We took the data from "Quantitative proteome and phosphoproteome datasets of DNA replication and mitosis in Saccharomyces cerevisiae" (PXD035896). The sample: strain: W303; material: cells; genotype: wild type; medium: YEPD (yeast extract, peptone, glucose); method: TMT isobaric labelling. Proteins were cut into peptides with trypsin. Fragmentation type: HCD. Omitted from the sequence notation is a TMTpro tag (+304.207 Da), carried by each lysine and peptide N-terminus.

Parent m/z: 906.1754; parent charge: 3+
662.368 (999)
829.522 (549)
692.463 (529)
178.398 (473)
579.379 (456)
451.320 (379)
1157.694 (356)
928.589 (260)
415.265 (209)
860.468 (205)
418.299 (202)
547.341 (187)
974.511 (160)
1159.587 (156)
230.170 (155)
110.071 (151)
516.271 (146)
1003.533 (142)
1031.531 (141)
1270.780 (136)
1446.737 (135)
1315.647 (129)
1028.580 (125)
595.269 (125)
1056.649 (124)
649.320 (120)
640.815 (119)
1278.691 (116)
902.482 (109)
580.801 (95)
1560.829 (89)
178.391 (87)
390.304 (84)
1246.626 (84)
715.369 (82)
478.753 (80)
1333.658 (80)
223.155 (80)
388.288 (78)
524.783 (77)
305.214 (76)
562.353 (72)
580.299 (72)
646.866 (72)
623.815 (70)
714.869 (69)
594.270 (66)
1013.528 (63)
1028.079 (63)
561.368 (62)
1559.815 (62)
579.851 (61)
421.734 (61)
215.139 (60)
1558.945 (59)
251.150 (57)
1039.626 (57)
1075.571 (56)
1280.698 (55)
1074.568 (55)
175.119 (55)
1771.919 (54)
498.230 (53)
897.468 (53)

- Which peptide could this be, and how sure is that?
  #1 LEDPTNGQSSIITQVHLQK	99%

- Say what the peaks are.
    110.071 H immonium
  215.139 int. IT
  223.155 int. HL-CO
  251.150 int. HL
  305.214 whole tag
  390.304 a1
  415.265 y4++
  418.299 b1
  451.320 y1
  498.230 int. PTNGQ
  547.341 b2
  561.368 y2-H2O
  562.353 y2-NH3
  579.379 y2
  662.368 b3
  692.463 y3
  829.522 y4
  860.468 b5
  928.589 y5
  974.511 b6
  1003.533 a7
  1013.528 b7-H2O
  1028.079 y16++
  1028.580 y16++ isotope
  1031.531 b7
  1039.626 y6-NH3
  1056.649 y6
  1157.694 y7
  1159.587 b8
  1246.626 b9
  1270.780 y8
  1315.647 b10-H2O
  1333.658 b10
  1446.737 b11
  1559.815 b12
  1560.829 b12 isotope
  1771.919 b14-NH3

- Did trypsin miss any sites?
  There are none.

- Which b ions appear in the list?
  b1, b2, b3, b5, b6, b7, b8, b9, b10, b11 and b12.

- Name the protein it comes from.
  Transaminated amino acid decarboxylase (ARO10, Q06408), residues 410 to 428.